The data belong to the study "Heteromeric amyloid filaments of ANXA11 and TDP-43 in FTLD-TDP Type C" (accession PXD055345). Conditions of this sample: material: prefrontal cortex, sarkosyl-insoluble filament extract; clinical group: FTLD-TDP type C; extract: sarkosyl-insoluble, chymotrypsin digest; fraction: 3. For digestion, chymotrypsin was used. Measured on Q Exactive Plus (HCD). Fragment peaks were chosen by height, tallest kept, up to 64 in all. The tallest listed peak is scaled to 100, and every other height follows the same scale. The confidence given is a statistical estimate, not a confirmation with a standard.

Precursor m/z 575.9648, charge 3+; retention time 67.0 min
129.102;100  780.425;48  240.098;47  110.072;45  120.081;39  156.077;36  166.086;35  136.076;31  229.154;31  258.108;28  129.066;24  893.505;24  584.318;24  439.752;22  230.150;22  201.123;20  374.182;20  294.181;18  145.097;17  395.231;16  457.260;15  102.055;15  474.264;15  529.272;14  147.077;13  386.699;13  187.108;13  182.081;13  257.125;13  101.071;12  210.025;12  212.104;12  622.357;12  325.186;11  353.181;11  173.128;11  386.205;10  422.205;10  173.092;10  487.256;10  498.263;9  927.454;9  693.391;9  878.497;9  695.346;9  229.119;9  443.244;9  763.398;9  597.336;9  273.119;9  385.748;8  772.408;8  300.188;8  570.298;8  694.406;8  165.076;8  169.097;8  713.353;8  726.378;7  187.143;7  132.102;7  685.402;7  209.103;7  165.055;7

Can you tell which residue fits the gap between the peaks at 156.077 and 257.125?
The gap comes to 101.048. The residue that fits is threonine (T), residue mass 101.048.

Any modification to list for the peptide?
None to report.

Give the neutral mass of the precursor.
Neutral mass = 3 × (m/z − 1.00728) = 1724.873 Da.

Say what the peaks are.
- 101.071: imm(Q)
- 102.055: imm(E)
- 110.072: imm(H)
- 129.066: y2^2+
- 156.077: y1
- 257.125: y2
- 386.699: b7^2+
- 443.244: b8^2+
- 498.263: y4
- 529.272: b5
- 597.336: y5
- 726.378: y6

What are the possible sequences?
RSGVEKDLDEVLQTH, probability 0.99